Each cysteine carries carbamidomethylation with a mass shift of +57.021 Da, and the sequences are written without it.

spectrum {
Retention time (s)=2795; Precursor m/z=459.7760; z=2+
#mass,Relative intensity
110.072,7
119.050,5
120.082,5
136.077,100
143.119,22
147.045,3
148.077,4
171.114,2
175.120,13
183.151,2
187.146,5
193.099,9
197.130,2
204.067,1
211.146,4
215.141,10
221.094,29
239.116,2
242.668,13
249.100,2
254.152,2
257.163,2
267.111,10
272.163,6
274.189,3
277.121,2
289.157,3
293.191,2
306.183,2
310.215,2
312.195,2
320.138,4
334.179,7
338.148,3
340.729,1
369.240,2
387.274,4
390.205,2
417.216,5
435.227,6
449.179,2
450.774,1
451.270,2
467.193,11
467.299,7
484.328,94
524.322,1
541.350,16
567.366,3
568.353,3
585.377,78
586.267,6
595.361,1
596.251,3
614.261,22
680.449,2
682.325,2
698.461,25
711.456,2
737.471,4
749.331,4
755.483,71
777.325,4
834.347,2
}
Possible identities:
* YGITPLVR (50%)
* YGLTPLVR (50%)
Neutral mass: 917.537 Da
Interpreted peaks (top candidate): 136.077: imm Y | 143.119: internal GI-CO | 171.114: internal GI | 175.120: y1+ | 183.151: internal PL-CO | 187.146: internal IT-CO | 193.099: a2+ | 197.130: internal IT-H2O | 211.146: internal PL | 215.141: internal IT | 221.094: b2+ | 242.668: y4++ | 254.152: internal GIT-H2O | 257.163: y2-NH3+ | 272.163: internal GIT | 274.189: y2+ | 293.191: y5++ | 306.183: a3+ | 310.215: internal PLV | 312.195: internal ITP | 334.179: b3+ | 340.729: y6-H2O++ | 369.240: y7-H2O++ | 387.274: y3+ | 417.216: b4-H2O+ | 435.227: b4+ | 450.774: precursor-H2O++ | 467.299: y4-NH3+ | 484.328: y4+ | 567.366: y5-H2O+ | 568.353: y5-NH3+ | 585.377: y5+ | 680.449: y6-H2O+ | 698.461: y6+ | 737.471: y7-H2O+ | 755.483: y7+

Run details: The sample was sourced from Homo sapiens. Frag. method: HCD.